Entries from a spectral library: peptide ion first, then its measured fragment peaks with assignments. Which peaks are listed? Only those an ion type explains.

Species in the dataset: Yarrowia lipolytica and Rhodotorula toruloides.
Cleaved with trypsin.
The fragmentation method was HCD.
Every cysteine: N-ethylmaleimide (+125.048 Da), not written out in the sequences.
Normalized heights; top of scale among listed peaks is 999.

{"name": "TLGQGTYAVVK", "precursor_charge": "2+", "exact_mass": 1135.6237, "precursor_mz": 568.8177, "data": [[129.102,18,"y1-H2O+"],[130.085,23,"y1-NH3+"],[136.075,25,"imm. Y"],[147.111,48,"y1+"],[186.086,35,"int GQ"],[187.143,999,"a2+"],[215.138,226,"b2+"],[246.180,68,"y2+"],[272.159,35,"b3+"],[345.248,40,"y3+"],[393.173,24,"int GTYA"],[400.219,22,"b4+"],[416.285,46,"y4+"],[424.235,24,"y8-H2O++"],[453.239,22,"y9-NH3++"],[579.347,37,"y5+"],[680.400,27,"y6+"],[737.417,266,"y7+"],[848.454,19,"y8-NH3+"],[865.476,44,"y8+"],[904.482,30,"y9-H2O+"],[905.472,41,"y9-NH3+"],[922.496,740,"y9+"]]}
Est. probability: 99%